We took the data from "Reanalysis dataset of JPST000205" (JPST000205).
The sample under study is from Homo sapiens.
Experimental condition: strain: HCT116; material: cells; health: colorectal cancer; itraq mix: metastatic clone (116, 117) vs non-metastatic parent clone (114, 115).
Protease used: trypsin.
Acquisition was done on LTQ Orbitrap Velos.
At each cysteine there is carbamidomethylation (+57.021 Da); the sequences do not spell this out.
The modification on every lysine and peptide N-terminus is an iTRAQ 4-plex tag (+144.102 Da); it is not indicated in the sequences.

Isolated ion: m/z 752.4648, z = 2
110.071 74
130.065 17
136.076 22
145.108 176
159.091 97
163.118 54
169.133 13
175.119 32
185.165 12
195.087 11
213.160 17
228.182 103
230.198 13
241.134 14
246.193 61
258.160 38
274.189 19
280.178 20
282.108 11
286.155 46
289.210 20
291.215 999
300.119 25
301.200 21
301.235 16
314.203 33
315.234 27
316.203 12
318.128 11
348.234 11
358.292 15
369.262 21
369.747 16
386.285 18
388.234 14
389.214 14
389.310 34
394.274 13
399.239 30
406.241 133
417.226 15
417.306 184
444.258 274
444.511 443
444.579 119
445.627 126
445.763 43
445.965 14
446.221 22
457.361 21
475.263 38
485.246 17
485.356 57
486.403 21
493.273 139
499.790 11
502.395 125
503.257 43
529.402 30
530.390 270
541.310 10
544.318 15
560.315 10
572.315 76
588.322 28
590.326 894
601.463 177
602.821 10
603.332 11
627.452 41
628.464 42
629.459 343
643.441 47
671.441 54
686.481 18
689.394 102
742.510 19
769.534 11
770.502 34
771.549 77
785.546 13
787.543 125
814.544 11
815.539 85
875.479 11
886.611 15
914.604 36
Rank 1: KLVWVPSDK (0.99)
Formula: C63[13C]9H118N15[15N]3O16
Calculated monoisotopic mass: 1502.9186 Da
Precursor error: -2.4 ppm
Share of listed intensity explained: 65%
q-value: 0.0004
Protein match: Myosin-9 (MYH9, P35579)
Residues: 30-38
Protein's organism: Homo sapiens
Measured neutral mass: 1502.915 Da
Fragment annotation:
* 291.215 = y1
* 590.326 = y4
* 629.459 = b3
* 530.390 = b2
* 417.306 = b1
* 601.463 = a3
* 145.108 = tag ion
* 493.273 = y3
* 406.241 = y2
* 787.543 = a4
* 502.395 = a2
* 689.394 = y5
* 159.091 = immonium W
* 815.539 = b4
* 572.315 = y4-H2O
* 286.155 = int(VW)
* 258.160 = int(VW-CO)
* 475.263 = y3-H2O
* 914.604 = b5
* 389.310 = a1
* 399.239 = int(LVW)
* 300.119 = int(PSD)
* 274.189 = y1-NH3
* 213.160 = int(LV)
* 544.318 = y8(2+)
* 886.611 = a5
* 388.234 = y2-H2O
* 389.214 = y2-NH3
* 185.165 = int(LV-CO)
* 875.479 = y6
* 282.108 = int(PSD-H2O)